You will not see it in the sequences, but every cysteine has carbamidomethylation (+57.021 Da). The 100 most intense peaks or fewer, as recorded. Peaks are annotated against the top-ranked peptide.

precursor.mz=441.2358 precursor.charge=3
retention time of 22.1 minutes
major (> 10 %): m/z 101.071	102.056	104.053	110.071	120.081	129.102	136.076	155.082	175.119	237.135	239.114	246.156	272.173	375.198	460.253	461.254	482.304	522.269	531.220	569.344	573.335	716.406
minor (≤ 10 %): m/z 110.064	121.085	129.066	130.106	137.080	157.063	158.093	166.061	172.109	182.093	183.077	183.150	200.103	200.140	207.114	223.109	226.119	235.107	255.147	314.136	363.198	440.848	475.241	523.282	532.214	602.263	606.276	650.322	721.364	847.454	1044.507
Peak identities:
mz,ion
175.119,y1 +R
272.173,y2 +P
482.304,y4 +PL
569.344,y5 +S
716.406,y6 +F
847.454,y7 +M
237.135,b2 +VH
475.241,b4 +TH
606.276,b5 +M
158.093,y1-17
255.147,y2-17
110.064,b2-18^2
207.114,int FS-28
235.107,int FS
239.114,int HT
104.053,imm. M
110.071,imm. H
120.081,imm. F
121.085,imm. F iso1
Likeliest peptide: VHTHMFSPLPR
Estimated probability: 90%
Chemical formula: C60H92N18O14S; Theoretical neutral mass: 1320.6761 Da; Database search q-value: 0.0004; Protein: Helix-turn-helix domain-containing protein (NMQ05_12465, A0ACD4B2Q4); Position in protein: 449-459; Precursor neutral mass: 1320.686 Da; Order taken from the database: V1-H2, T3-H4, P8-L9
Probable co-eluting peptide: NEDKIAQFEAR/3 at m/z 440.89, with y2 246.156, y3 375.198, y4 522.269, y5 650.322, y6 721.364

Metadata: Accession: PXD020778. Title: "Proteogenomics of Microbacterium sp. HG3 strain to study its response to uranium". Organism: Microbacterium sp. Conditions of this sample: strain: HG3. Proteins were cut into peptides with trypsin. Instrument | Q Exactive HF.